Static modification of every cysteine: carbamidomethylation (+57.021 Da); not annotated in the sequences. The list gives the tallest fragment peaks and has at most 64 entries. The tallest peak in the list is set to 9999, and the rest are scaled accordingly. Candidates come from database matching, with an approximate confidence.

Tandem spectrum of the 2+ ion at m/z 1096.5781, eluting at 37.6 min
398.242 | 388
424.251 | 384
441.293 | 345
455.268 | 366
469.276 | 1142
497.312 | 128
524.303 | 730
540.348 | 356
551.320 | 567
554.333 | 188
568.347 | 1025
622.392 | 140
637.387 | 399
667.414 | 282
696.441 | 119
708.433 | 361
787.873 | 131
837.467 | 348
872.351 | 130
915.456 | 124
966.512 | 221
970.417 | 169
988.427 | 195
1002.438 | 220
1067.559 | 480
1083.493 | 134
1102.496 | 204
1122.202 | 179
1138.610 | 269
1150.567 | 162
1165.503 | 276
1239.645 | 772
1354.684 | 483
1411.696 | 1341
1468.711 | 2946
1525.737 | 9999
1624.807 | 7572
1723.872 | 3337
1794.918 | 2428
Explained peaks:
524.303 y4
637.387 y5
708.433 y6
837.467 y7
966.512 y8
1067.559 y9
1138.610 y10
1239.645 y11
1354.684 y12
1411.696 y13
1468.711 y14
1525.737 y15
1624.807 y16
1723.872 y17
1794.918 y18
398.242 b4
469.276 b5
568.347 b6
667.414 b7
551.320 b6-NH3
540.348 a6
Candidates:
  GQVLAVVGGGDTATEEALYLTK - secure
Monoisotopic mass: 2191.1372 Da | Order not fixed by the main ion series: G1-L4, Y19-K22

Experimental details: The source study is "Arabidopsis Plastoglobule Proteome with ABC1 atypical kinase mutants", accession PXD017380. The origin of the sample is Arabidopsis thaliana. Recorded for this sample: strain: Col-0; time: 2.5 weeks growth; medium: soil, 16 hour photoperiod. Proteins were digested with trypsin. Which instrument? Q Exactive.